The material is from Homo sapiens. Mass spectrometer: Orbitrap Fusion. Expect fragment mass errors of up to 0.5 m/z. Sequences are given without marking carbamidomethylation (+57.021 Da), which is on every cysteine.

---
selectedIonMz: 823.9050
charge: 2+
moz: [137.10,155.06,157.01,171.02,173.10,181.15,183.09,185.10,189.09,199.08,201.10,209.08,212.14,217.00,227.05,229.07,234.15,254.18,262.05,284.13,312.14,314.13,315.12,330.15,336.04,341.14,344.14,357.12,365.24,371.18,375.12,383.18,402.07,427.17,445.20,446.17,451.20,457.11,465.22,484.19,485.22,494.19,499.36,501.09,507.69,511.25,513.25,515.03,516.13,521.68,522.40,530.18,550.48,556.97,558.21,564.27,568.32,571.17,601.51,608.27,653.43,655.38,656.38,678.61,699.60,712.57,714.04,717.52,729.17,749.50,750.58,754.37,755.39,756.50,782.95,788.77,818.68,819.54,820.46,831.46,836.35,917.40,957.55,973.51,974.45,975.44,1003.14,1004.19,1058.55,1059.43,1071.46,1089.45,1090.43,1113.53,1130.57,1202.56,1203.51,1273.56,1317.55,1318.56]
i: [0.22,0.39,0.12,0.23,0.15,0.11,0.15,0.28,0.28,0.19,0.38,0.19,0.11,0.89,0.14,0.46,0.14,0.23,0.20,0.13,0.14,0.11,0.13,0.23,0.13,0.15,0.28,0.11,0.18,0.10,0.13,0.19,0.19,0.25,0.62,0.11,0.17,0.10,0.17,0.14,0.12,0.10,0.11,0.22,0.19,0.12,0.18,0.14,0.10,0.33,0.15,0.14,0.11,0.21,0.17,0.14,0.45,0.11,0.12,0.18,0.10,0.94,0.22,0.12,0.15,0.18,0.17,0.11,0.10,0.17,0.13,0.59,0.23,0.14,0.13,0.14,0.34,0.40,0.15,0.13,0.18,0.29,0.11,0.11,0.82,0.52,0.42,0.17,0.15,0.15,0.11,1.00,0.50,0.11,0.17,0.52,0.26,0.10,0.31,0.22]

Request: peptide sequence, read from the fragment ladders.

With a charge of 2+, the precursor at m/z 823.9050 amounts to 1645.795 Da as a neutral molecule.

The y ions, taken from the C-terminus, build up from water plus a proton (19.018):
y(n) 155.06: +136.04 = residues left unassigned
y(n) 254.18: +99.12 = V
y(n) 383.18: +129.00 = E
y(n) 511.25: +128.07 = K/Q
y(n) 568.32: +57.07 = G
y(n) 655.38: +87.06 = S
y(n) 754.37: +98.99 = V
y(n) 917.40: +163.03 = Y
y(n) 974.45: +57.05 = G
y(n) 1089.45: +115.00 = D
y(n) 1202.56: +113.11 = L/I
y(n) 1317.55: +114.99 = D
Subtract the last y ion from the whole peptide (MH+): 329.25 = residues left unassigned

b series read N-terminus first; origin at a proton (1.007):
b2 217.00: +215.99 = maybe D + T, or E + S; order not shown
b3 330.15: +113.15 = L/I
b4 445.20: +115.05 = D
b5 558.21: +113.01 = L/I

That gives [gap 215.99]LDLDGYVSG(K/Q)EV[gap 136.04]; these steps do not settle the rest. Read L as L or I.

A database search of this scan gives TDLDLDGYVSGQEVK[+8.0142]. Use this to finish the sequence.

215.99 = TD (calculated 216.075)
136.04 = K[+8.0142] (calculated 136.109)
Total: 1645.793 Da calculated, 1645.795 Da from the precursor.

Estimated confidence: secure, 99%
Peak labels: 155.06 = y1 +K[+8.0142], 254.18 = y2 +V, 383.18 = y3 +E, 511.25 = y4 +Q, 568.32 = y5 +G, 655.38 = y6 +S, 754.37 = y7 +V, 917.40 = y8 +Y, 974.45 = y9 +G, 1089.45 = y10 +D, 1202.56 = y11 +L, 1317.55 = y12 +D, 217.00 = b2 +TD, 330.15 = b3 +L, 445.20 = b4 +D, 558.21 = b5 +L, 137.10 = y1-H2O, 494.19 = y4-NH3, 1071.46 = y10-H2O, 199.08 = b2-H2O, 312.14 = b3-H2O, 427.17 = b4-H2O, 189.09 = a2, 530.18 = a5, 446.17 = b4 isotope, 656.38 = y6 isotope, 755.39 = y7 isotope, 975.44 = y9 isotope, 1090.43 = y10 isotope, 1203.51 = y11 isotope, 1318.56 = y12 isotope